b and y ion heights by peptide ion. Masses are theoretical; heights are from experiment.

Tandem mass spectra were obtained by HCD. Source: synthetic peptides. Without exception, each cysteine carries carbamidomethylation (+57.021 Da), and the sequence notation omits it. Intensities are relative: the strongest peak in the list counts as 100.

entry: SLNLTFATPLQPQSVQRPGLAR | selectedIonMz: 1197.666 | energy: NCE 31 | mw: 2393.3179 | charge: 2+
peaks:
175.119, int 78 "y1"
201.123, int 13 "b2"
246.156, int 11 "y2"
315.166, int 57 "b3"
428.250, int 21 "b4"
513.314, int 100 "y5"
529.298, int 29 "b5"
747.404, int 25 "b7"
773.944, int 76 "y14(2+)"
824.468, int 17 "y15(2+)"
848.451, int 25 "b8"
859.987, int 21 "y16(2+)"
933.521, int 27 "y17(2+)"
984.045, int 13 "y18(2+)"
1040.587, int 21 "y19(2+)"
1097.608, int 16 "y20(2+)"
1208.686, int 40 "y11"
1546.881, int 35 "y14"

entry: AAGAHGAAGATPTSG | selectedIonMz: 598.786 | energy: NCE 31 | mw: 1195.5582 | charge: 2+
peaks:
143.081, int 1 "b2"
163.071, int 18 "y2"
264.119, int 7 "y3"
361.172, int 89 "y4"
368.180, int 2 "b10(2+)"
408.199, int 9 "b5"
418.704, int 7 "b11(2+)"
462.219, int 9 "y5"
465.220, int 5 "b6"
467.230, int 4 "b12(2+)"
517.754, int 4 "b13(2+)"
536.258, int 11 "b7"
561.270, int 2 "b14(2+)"
590.278, int 8 "y7"
607.295, int 14 "b8"
664.316, int 10 "b9"
735.353, int 34 "b10"
836.401, int 100 "b11"
1034.501, int 7 "b13"

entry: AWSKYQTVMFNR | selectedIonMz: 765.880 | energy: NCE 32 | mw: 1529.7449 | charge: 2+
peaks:
175.119, int 9 "y1"
258.124, int 26 "b2"
289.162, int 5 "y2"
345.156, int 7 "b3"
436.230, int 9 "y3"
473.251, int 3 "b4"
567.271, int 21 "y4"
593.805, int 19 "y9(2+)"
636.314, int 12 "b5"
637.322, int 25 "y10(2+)"
666.339, int 16 "y5"
730.361, int 5 "y11(2+)"
764.373, int 3 "b6"
767.387, int 39 "y6"
865.420, int 1 "b7"
895.445, int 59 "y7"
1058.509, int 100 "y8"
1186.604, int 15 "y9"
1273.636, int 38 "y10"